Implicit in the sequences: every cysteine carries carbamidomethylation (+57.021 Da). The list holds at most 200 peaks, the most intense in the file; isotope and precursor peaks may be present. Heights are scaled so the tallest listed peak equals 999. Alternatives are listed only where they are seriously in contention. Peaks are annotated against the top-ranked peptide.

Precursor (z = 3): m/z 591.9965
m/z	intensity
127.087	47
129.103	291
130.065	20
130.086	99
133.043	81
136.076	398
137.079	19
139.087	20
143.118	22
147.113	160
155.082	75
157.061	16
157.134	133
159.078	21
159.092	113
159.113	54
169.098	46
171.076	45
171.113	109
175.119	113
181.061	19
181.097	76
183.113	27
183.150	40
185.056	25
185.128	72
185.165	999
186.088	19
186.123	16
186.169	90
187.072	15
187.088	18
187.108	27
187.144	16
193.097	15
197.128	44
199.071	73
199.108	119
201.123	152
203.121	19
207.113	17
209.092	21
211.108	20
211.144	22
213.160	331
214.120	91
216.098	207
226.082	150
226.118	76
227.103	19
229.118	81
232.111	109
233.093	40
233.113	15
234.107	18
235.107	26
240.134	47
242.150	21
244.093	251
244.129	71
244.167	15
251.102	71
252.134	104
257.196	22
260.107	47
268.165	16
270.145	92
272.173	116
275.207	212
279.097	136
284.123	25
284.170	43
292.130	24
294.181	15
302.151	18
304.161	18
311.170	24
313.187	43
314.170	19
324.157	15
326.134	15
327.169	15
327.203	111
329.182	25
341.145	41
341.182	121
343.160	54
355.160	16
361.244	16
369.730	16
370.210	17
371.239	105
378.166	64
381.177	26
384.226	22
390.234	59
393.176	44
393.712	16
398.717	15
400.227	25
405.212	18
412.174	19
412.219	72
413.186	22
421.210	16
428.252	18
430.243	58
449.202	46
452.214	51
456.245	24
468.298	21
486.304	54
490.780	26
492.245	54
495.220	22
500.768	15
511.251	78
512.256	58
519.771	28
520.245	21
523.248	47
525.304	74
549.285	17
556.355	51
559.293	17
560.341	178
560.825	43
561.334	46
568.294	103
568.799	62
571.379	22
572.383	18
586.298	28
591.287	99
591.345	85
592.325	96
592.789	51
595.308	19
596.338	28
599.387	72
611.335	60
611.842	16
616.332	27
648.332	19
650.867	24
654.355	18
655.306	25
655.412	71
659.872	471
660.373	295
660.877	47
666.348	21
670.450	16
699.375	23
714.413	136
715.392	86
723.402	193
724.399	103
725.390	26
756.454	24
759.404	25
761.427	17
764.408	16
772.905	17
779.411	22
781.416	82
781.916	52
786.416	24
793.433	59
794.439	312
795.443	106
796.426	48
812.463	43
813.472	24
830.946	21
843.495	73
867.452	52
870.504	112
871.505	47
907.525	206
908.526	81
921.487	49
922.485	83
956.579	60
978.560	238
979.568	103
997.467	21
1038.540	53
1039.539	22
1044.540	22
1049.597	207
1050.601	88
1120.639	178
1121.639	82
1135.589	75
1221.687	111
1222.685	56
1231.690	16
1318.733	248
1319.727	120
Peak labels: 129.10 y1-H2O, 130.09 y1-NH3, 136.08 immonium Y, 137.08 immonium Y isotope, 143.12 internal-GL-CO, 147.11 y1, 157.13 internal-AL-CO, 171.11 internal-GL, 181.10 internal-PT-H2O, 185.13 internal-AL, 185.17 a2, 186.12 internal-VN-CO, 186.17 a2 isotope, 187.11 y3-NH3 2+, 199.11 internal-PT, 201.12 internal-LD-CO, 207.11 internal-AY-CO, 209.09 internal-EP-H2O, 213.16 b2, 214.12 internal-VN, 216.10 internal-NE-CO, 226.08 internal-NE-H2O, 227.10 internal-EP, 229.12 internal-LD, 235.11 internal-AY, 244.09 internal-NE, 244.13 internal-DK, 252.13 internal-PTA-H2O, 257.20 y2-H2O, 270.15 internal-PTA, 275.21 y2, 292.13 internal-AYG, 327.20 b3, 341.15 internal-NEP, 341.18 internal-PTAA, 343.16 internal-VNE, 390.23 y3, 405.21 internal-LAYG, 412.22 internal-PTAAA, 428.25 a4, 449.20 internal-YGLD, 456.25 b4, 525.30 y10 2+, 560.34 y5, 560.83 y11 2+, 650.87 y13-H2O 2+, 659.87 y13 2+, 660.37 y13 2+ isotope, 660.88 y13 2+ 2nd isotope, 715.39 y14-H2O 2+, 723.40 y6, 724.40 y6 isotope, 725.39 b7, 772.91 y15-NH3 2+, 781.42 y15 2+, 781.92 y15 2+ isotope, 794.44 y7, 795.44 y7 isotope, 796.43 b8, 830.95 y16 2+, 867.45 b9, 907.53 y8, 908.53 y8 isotope, 978.56 y9, 979.57 y9 isotope, 1049.60 y10, 1050.60 y10 isotope, 1120.64 y11, 1121.64 y11 isotope, 1221.69 y12, 1222.69 y12 isotope, 1318.73 y13, 1319.73 y13 isotope
Best match: IVNEPTAAALAYGLDKK
Assignment confidence: 99%
PTMs: none
Formula: C80H132N20O25
Precursor error: +0.2 ppm
Bond coverage: 15 of 16
Protein: Chaperone protein DnaK (dnaK, A0AAE6KSK2)
Position in protein: 166-182
Species: Myxococcus xanthus
Observed mass: 1772.968 Da
Order not fixed by the main ion series: G13-L14

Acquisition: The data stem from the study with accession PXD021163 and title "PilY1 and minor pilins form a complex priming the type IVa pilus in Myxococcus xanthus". Species: Myxococcus xanthus DK 1622. Recorded for this sample: strain: DK1622 derivative. Proteins were proteolysed with trypsin. Mass spectrometer used: Q Exactive.